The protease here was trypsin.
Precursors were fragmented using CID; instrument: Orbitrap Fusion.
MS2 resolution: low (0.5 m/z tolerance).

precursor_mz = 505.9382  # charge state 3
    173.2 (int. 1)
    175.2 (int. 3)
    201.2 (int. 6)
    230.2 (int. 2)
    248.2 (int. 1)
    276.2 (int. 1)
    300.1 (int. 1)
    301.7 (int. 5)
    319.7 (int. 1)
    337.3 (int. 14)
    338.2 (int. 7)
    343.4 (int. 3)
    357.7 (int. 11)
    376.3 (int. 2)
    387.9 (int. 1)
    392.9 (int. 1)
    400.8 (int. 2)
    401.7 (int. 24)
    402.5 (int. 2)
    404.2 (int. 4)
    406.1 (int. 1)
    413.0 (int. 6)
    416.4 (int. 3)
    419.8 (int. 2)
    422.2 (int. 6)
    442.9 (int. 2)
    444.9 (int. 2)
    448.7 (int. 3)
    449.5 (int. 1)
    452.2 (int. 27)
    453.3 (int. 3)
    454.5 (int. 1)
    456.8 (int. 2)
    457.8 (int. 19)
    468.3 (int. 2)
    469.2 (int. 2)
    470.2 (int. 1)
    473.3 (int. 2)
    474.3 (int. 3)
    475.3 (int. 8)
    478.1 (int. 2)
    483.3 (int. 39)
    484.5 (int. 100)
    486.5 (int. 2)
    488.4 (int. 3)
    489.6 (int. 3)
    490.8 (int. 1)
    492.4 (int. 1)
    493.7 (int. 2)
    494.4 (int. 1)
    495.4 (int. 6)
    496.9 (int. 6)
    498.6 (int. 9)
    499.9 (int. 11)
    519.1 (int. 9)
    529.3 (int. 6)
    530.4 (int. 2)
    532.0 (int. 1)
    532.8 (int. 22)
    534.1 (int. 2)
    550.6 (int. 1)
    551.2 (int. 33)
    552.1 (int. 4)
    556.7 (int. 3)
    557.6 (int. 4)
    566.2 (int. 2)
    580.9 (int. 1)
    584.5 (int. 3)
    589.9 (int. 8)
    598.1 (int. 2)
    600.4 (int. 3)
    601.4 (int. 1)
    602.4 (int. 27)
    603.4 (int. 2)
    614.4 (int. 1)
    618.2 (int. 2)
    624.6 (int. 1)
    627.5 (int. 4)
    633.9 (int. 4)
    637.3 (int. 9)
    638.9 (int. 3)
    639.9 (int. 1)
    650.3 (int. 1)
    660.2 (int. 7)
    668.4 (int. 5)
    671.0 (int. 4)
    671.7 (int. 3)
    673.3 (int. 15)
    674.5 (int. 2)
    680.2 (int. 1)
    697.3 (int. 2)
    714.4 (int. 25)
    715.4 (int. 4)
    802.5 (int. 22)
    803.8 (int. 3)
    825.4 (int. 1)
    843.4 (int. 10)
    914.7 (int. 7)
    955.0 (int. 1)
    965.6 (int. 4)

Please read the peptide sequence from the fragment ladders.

Precursor: m/z 505.9382; charge: 3+; neutral mass: 1514.793 Da.

y series, reading in from the C-terminus, initial value water plus a proton (19.018):
y1 175.2: +156.2 = R
y3 452.2: +277.0 = possibly N + Y (order not shown)
y4 551.2: +99.0 = V
y5 714.4: +163.2 = Y
y6 843.4: +129.0 = E
Difference between MH+ and the last y ion: 672.4 = a gap that this step does not resolve

Here is the b series, read from the N-terminus and starting from a proton (1.007):
b2 404.2: +403.2 = maybe S + S, after taking off the terminal +229.16
b4 602.4: +198.2 = possibly P + T, or V + V (order not shown)
b5 673.3: +70.9 = A
b6 802.5: +129.2 = E
b7 965.6: +163.1 = Y

Partial sequence: [403.2][198.2]AEYV[277.0]R.

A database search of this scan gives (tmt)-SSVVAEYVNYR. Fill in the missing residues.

403.2: (tmt)-SS, 403.227 by calculation
198.2: VV, 198.137 by calculation
277.0: NY, 277.106 by calculation
Whole peptide: calculated 1514.793 Da, measured 1514.793.

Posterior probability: 0.99
Ion assignments:
b7^2 483.3
y4 551.2
b4 602.4
y3 452.2
y5 714.4
b6^2 401.7
b8^2 532.8
b6 802.5
y7^2 457.8
b5 673.3
b5^2 337.3
y5^2 357.7
precursor-18^3 499.9
y6 843.4
a3 475.3
b9^2 589.9
y6^2 422.2
y5 isotope 715.4
b7 965.6
y4 isotope 552.1
b2 404.2
y9^2 556.7
y10^2 600.4
y3 isotope 453.3
y1 175.2
b4 isotope 603.4
b5 isotope 674.5